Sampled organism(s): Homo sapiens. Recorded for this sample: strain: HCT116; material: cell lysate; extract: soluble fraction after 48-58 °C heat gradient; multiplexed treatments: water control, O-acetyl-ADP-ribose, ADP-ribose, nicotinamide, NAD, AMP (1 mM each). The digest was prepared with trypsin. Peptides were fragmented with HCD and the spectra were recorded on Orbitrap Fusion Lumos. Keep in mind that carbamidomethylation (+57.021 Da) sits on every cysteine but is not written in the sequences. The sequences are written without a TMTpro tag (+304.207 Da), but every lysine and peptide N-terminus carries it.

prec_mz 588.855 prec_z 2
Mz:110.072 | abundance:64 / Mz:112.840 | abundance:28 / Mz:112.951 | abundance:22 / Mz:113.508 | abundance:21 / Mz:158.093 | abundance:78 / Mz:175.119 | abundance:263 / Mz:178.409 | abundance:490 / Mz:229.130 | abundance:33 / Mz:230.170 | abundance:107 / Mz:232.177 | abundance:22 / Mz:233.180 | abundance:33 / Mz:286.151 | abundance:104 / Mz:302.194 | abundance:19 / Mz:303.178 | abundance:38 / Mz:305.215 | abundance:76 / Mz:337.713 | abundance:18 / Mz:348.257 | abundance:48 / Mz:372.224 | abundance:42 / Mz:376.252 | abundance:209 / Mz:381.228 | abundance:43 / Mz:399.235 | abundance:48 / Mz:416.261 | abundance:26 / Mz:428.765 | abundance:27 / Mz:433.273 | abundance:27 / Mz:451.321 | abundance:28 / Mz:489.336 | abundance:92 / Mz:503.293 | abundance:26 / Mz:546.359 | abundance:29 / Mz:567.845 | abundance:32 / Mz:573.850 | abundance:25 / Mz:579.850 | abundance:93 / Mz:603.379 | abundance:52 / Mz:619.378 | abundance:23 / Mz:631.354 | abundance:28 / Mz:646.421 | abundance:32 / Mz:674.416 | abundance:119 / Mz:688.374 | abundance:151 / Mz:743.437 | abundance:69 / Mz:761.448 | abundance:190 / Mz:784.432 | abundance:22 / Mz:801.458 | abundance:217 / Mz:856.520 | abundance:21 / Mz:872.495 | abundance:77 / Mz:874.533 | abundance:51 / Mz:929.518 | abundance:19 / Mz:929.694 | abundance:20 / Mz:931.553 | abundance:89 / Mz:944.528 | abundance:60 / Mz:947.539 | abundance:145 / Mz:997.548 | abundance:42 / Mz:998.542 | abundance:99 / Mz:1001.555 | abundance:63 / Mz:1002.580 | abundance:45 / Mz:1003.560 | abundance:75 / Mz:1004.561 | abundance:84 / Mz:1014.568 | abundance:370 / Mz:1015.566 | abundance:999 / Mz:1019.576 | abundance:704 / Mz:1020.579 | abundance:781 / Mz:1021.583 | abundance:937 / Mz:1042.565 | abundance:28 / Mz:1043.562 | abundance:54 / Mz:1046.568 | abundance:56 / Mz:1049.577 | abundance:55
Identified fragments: 175.119 -> y1 +R; 303.178 -> y3 +GA; 416.261 -> y4 +L; 503.293 -> y5 +S; 631.354 -> y7 +GA; 688.374 -> y8 +G; 801.458 -> y9 +L; 376.252 -> b1 +A; 489.336 -> b2 +L; 546.359 -> b3 +G; 603.379 -> b4 +G; 674.416 -> b5 +A; 761.448 -> b6 +S; 874.533 -> b7 +L; 931.553 -> b8 +G; 158.093 -> y1-NH3; 229.130 -> y2-NH3; 286.151 -> y3-NH3; 399.235 -> y4-NH3; 784.432 -> y9-NH3; 743.437 -> b6-H2O; 856.520 -> b7-H2O; 348.257 -> a1; 646.421 -> a5; 579.850 -> parent-H2O^2; 305.215 -> whole tag
Matches:
1) ALGGASLGAR - confident, 99%
Backbone bonds with an ion: 9 of 9
Protein: N-acetyl-D-glucosamine kinase (NAGK, Q9UJ70)
Residues: 312-321
Taxon: Homo sapiens
Measured neutral mass: 1175.695 Da
Termini: one end was not made by the enzyme
Order not shown by the fragments: none